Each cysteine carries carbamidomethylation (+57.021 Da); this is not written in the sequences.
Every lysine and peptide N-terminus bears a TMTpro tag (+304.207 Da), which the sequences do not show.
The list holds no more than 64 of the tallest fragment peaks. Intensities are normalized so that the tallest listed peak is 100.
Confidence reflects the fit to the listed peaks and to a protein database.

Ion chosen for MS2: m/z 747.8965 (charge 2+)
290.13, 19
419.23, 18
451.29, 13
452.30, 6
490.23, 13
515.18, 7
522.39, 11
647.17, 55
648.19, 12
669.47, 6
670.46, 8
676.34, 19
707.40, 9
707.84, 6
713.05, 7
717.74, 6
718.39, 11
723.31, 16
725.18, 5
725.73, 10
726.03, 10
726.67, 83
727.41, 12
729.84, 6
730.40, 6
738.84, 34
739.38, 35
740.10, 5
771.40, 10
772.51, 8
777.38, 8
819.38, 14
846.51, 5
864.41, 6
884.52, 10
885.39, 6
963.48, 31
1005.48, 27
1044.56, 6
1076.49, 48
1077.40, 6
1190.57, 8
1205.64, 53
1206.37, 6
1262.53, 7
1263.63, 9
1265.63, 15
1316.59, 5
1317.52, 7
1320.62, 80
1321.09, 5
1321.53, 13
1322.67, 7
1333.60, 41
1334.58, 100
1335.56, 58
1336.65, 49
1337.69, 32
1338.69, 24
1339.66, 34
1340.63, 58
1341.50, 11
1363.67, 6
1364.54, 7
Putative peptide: NAWTSVLEDR 99%
Modified residues: only the fixed ones
Formula: C59[13C]7H104N16[15N]2O21
Explained intensity: 31%
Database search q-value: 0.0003
From protein: Uncharacterized protein (KY5_2182, A0A291Q5X8)
Residues: 36-45
Protein's organism: Streptomyces formicae
Precursor neutral mass: 1493.778 Da
Order not fixed by the main ion series: L7-E8
Fragment assignments:
290.13 y2
419.23 b1 or y3
490.23 b2
515.18 y4-NH3
676.34 b3
718.39 y6
738.84 precursor-H2O(2+)
777.38 b4
819.38 y7
846.51 b5-H2O
864.41 b5
963.48 b6
1005.48 y8
1076.49 y9
1077.40 y9 iso1
1205.64 b8
1320.62 b9

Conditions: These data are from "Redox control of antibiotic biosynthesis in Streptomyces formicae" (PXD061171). Organism: Streptomyces formicae. The sample: material: whole-cell biomass; medium: SFM agar; time: 5 days growth. The digestion used trypsin. Spectra from Orbitrap Eclipse, fragmentation method CID. Low-resolution MS/MS; allow 0.5 m/z on fragment masses.